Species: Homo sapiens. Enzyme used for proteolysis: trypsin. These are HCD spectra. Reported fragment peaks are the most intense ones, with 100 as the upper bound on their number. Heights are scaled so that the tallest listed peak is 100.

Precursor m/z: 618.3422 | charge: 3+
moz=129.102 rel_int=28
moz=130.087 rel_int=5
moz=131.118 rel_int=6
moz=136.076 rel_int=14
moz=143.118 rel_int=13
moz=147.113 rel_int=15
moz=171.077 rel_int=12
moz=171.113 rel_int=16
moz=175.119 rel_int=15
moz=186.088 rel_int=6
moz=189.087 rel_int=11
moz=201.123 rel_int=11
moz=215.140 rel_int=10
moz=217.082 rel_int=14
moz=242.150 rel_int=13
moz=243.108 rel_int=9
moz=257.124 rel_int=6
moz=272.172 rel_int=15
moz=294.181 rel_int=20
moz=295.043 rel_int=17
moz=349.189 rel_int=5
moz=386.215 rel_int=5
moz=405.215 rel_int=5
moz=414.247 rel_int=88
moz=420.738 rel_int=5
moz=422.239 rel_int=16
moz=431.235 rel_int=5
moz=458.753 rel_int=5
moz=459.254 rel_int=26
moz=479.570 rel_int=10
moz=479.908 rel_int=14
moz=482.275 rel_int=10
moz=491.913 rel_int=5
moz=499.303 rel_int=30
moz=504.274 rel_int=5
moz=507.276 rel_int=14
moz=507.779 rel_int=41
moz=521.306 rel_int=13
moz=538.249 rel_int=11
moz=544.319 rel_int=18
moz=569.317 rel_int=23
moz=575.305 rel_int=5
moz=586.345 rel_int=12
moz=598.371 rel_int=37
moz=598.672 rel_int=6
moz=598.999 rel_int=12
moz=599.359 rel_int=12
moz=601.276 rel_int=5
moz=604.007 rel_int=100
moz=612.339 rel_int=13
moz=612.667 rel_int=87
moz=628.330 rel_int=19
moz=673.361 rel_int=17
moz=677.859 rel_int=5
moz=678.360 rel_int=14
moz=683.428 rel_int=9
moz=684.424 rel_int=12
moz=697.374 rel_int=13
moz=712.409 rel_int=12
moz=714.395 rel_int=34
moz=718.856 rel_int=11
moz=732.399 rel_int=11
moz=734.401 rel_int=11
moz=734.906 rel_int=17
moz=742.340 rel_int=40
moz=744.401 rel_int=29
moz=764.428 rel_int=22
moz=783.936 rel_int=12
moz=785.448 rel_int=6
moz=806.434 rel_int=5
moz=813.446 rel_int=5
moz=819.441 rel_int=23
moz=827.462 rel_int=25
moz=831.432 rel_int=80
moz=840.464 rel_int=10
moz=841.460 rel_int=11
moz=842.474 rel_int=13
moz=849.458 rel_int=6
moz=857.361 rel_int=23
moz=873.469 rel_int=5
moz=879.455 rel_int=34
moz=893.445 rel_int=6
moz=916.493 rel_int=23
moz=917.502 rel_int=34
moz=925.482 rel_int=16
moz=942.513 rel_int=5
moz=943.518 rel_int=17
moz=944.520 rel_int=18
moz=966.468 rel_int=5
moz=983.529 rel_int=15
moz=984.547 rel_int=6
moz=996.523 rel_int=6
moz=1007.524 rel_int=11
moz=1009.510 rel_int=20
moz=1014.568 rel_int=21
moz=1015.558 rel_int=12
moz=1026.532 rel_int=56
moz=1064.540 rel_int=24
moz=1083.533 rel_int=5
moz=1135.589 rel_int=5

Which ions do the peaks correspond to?
175.119 = y1 +R, 272.172 = y2 +P, 586.345 = y5 +SAR, 714.395 = y6 +Q, 414.247 = y7++ +L, 942.513 = y8 +D, 507.276 = y9++ +A, 628.330 = y11++ +NQ, 734.401 = y13++ +LV, 783.936 = y14++ +V, 827.462 = y15++ +S, 386.215 = b3 +[Carbamyl]-RSV, 499.303 = b4 +L, 598.371 = b5 +V, 712.409 = b6 +N, 840.464 = b7 +Q, 420.738 = b7++, 1026.532 = b9 +AD, 677.859 = b12++ +LQS, 569.317 = y5-NH3, 697.374 = y6-NH3, 349.189 = y6-NH3++, 925.482 = y8-NH3, 996.523 = y9-NH3, 482.275 = b4-NH3, 1009.510 = b9-NH3, 831.432 = b15-NH3++, 612.339 = parent-H2O+++, 612.667 = parent-NH3+++, 734.906 = y13++ M+1, 841.460 = b7 M+1

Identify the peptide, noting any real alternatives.
1. [Carbamyl]-RSVLVNQADLQSARPR 0.99

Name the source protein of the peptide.
Protein naked cuticle homolog 1 (NKD1, Q969G9), residues 196 to 211.

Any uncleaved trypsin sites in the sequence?
Yes, 1: after R1.

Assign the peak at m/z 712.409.
m/z 712.409 is b6: the first 6 residues (RSVLVN), charge 1+.

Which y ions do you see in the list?
y1, y2, y5, y6, y7, y8, y9, y11, y13, y14 and y15.